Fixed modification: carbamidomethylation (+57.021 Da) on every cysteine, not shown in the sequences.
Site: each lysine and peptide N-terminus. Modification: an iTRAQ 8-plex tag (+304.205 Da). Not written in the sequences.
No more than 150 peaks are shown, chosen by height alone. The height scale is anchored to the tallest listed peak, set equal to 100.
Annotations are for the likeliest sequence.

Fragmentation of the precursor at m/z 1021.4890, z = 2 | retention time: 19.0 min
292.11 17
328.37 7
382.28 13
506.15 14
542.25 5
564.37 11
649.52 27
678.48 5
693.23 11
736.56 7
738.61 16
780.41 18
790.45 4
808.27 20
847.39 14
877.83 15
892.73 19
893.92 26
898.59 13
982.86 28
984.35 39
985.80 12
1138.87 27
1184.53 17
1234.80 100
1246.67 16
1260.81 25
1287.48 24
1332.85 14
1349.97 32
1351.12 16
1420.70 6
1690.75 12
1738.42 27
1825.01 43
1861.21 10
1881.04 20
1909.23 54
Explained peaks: {"1234.80": "b5", "1909.23": "b11", "1349.97": "b6", "893.92": "b2", "808.27": "y7", "1881.04": "a11", "1351.12": "b6 M+1", "1332.85": "b6-NH3", "693.23": "y6", "564.37": "y5", "790.45": "y7-H2O"}
Assignment: KREPDDEGEEDD, probable
Molecular formula: C69[13C]14H132N22[15N]2O35
Calculated mass: 2040.9697 Da
Error: -3.1 ppm
Share of listed intensity explained: 39%
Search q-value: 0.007
Precursor neutral mass: 2040.963 Da
Order taken from the database: K1-R2, E3-D5, G8-D11

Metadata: Sample origin: Rattus rattus. The enzyme used for digestion was trypsin. How were the spectra acquired? On LTQ Orbitrap Velos, using CID. MS2 resolution: low (0.5 m/z tolerance).